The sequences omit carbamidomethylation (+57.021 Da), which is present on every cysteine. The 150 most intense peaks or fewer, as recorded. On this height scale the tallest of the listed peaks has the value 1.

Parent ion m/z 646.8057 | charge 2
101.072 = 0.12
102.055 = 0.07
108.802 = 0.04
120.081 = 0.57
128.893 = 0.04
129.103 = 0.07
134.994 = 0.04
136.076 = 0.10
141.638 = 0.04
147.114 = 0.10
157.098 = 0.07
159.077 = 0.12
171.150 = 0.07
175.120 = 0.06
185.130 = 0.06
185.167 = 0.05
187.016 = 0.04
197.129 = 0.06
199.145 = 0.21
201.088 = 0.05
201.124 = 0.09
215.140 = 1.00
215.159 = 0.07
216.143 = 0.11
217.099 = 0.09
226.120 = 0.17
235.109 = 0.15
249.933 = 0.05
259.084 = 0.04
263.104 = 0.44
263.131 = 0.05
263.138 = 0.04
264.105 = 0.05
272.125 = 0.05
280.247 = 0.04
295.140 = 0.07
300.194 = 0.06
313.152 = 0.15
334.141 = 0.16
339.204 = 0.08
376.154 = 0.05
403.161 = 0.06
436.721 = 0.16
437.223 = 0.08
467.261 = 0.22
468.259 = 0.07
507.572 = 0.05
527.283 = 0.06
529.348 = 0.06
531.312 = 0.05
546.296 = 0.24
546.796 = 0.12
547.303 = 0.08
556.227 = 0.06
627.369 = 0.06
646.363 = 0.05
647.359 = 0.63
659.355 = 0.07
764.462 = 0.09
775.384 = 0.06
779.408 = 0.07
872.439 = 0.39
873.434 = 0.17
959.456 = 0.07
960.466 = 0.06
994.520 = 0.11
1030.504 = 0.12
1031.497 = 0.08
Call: FDASPEDVDAVK
Confidence: 99%
Modifications: none; Intensity explained: 33%; Cleavages seen: 6 of 11; Measured neutral mass: 1291.597 Da
Fragment assignments:
mz,ion
102.055,imm. E
120.081,imm. F
129.103,y1-H2O+
147.114,y1+
235.109,a2+
263.104,b2+
264.105,b2+ M+1
300.194,y3-NH3+
334.141,b3+
403.161,b4-H2O+
436.721,y8++
437.223,y8++ M+1
531.312,y5+
556.227,int PEDVD
775.384,y7+
872.439,y8+
959.456,y9+
960.466,y9+ M+1
1030.504,y10+

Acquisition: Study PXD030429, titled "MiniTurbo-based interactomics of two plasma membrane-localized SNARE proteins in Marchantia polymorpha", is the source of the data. The biological source of the sample is Marchantia polymorpha. The sample was digested using trypsin. The fragmentation method was HCD, and the measurements were made on Q Exactive.